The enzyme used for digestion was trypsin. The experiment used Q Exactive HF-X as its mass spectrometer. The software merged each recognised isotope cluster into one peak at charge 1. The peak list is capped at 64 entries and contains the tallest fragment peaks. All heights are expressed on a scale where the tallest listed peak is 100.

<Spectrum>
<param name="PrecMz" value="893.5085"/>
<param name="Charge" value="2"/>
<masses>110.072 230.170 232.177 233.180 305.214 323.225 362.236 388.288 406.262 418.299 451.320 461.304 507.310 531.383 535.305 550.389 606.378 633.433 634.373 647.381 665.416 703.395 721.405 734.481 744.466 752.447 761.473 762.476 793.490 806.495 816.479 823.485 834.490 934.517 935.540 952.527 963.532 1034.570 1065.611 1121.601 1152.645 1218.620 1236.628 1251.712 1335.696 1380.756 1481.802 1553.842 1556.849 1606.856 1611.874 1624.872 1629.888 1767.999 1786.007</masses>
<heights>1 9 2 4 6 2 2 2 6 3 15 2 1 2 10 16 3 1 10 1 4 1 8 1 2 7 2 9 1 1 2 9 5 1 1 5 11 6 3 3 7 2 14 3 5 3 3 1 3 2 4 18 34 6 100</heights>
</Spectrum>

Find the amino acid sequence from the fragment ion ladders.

Precursor at m/z 893.5085 and 2+, hence neutral mass 1785.002 Da.

y ions read from the C-terminal end; the starting point is water plus a proton (19.018):
y1 451.320: +432.302 = K(+304.21)
y2 550.389: +99.069 = V
y3 665.416: +115.027 = D
y4 752.447: +87.031 = S
y5 823.485: +71.038 = A
y6 952.527: +129.042 = E
y7 1065.611: +113.084 = L/I
y8 1152.645: +87.034 = S
y9 1251.712: +99.067 = V
y10 1380.756: +129.044 = E
Difference between MH+ and the last y ion: 405.25 = T with the terminal +304.21

Here is the b series, read from the N-terminus and starting from a proton (1.007):
b1 406.262: +405.255 = T with the terminal +304.21
b2 535.305: +129.043 = E
b3 634.373: +99.068 = V
b4 721.405: +87.032 = S
b5 834.490: +113.085 = L/I
b6 963.532: +129.042 = E
b7 1034.570: +71.038 = A
b8 1121.601: +87.031 = S
b9 1236.628: +115.027 = D
b10 1335.696: +99.068 = V
How far from the last b ion to MH+ minus water? 432.30 = K(+304.21)

So the match is [TMTpro]-TEVSLEASDVK[TMTpro], and its mass works out to 1785.002 Da. Telling L from I takes more than these masses.

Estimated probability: 99%
Explained peaks: 451.320 = y1 | 550.389 = y2 | 665.416 = y3 | 752.447 = y4 | 823.485 = y5 | 952.527 = y6 | 1065.611 = y7 | 1152.645 = y8 | 1251.712 = y9 | 1380.756 = y10 | 406.262 = b1 | 535.305 = b2 | 634.373 = b3 | 721.405 = b4 | 834.490 = b5 | 963.532 = b6 | 1034.570 = b7 | 1121.601 = b8 | 1236.628 = b9 | 1335.696 = b10 | 934.517 = y6-H2O | 703.395 = b4-H2O | 816.479 = b5-H2O | 1218.620 = b9-H2O | 507.310 = a2 | 606.378 = a3 | 806.495 = a5 | 935.540 = a6 | 1786.007 = p | 305.214 = intact tag